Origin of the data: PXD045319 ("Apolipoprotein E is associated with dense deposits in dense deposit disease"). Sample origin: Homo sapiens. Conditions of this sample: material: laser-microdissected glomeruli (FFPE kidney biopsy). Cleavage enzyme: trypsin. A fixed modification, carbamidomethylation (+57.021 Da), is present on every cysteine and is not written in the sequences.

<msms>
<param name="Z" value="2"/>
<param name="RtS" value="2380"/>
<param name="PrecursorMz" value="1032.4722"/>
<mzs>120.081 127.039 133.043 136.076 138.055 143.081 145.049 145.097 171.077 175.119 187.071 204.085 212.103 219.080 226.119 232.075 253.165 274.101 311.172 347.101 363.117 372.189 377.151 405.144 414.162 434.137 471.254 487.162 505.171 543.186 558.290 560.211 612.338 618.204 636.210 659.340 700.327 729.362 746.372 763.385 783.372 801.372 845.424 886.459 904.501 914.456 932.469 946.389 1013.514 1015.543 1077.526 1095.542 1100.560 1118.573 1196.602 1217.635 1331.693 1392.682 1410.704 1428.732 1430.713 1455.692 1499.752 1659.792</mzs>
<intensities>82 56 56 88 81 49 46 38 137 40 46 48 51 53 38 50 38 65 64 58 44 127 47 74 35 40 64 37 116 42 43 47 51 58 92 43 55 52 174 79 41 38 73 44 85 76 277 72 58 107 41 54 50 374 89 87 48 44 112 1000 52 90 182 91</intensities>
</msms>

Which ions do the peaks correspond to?
* 133.043 = C(cam) immonium
* 187.071 = int. GE
* 212.103 = int. PN
* 219.080 = b2+
* 232.075 = int. CA
* 274.101 = int. SGE
* 311.172 = int. PNV
* 347.101 = int. GEC
* 377.151 = a4+
* 405.144 = b4+
* 434.137 = int. SGEC
* 471.254 = y4+
* 558.290 = y5+
* 618.204 = b6-H2O+
* 636.210 = b6+
* 659.340 = y6+
* 746.372 = y7+
* 845.424 = y8+
* 914.456 = y9-H2O+
* 932.469 = y9+
* 946.389 = b9+
* 1013.514 = y10-H2O+
* 1100.560 = y11-H2O+
* 1118.573 = y11+
* 1217.635 = y12+
* 1331.693 = y13+
* 1410.704 = y14-H2O+
* 1428.732 = y14+
* 1499.752 = y15+
* 1659.792 = y16+

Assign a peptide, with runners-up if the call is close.
MSGECAPNVSVSVSTSHTTI
Certainty: secure

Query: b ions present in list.
b2, b4, b6 and b9.